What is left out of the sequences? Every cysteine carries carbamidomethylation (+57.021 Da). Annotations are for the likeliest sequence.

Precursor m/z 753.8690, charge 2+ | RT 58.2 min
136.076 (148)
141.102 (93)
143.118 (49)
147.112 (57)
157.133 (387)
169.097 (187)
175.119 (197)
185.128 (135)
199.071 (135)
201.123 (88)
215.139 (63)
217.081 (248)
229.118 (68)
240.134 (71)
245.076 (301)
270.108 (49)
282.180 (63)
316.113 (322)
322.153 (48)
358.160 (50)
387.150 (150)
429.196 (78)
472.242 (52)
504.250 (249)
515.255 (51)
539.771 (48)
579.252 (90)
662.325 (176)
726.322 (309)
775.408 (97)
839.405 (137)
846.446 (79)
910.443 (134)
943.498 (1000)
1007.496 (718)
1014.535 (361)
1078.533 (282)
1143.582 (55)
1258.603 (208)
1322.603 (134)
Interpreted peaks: [(141.102, "internal AP-CO"), (157.133, "a2"), (169.097, "internal AP"), (175.119, "y1"), (185.128, "b2"), (201.123, "internal LD-CO"), (217.081, "internal DE-CO"), (229.118, "internal LD"), (240.134, "internal APA"), (245.076, "internal DE"), (282.180, "internal PAI"), (316.113, "internal DEA"), (322.153, "y2"), (358.160, "internal LDE"), (429.196, "b4"), (504.250, "y8²⁺"), (515.255, "y4-CH4SO"), (539.771, "y9²⁺"), (579.252, "y4"), (662.325, "y5-CH4SO"), (726.322, "y5"), (775.408, "y6-CH4SO"), (839.405, "y6"), (846.446, "y7-CH4SO"), (910.443, "y7"), (943.498, "y8-CH4SO"), (1007.496, "y8"), (1014.535, "y9-CH4SO"), (1078.533, "y9"), (1143.582, "y10-CH4SO"), (1258.603, "y11-CH4SO"), (1322.603, "y11")]
Top hit: ALDEAPAIFQEM[+15.9949]R (99%)
Mass error: +3.3 ppm; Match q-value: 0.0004; Residues the ladder does not order: A1-L2, D3-E4, Q10-E11

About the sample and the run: Proteins were subjected to digestion with trypsin. Measurements were performed with Q Exactive as the instrument.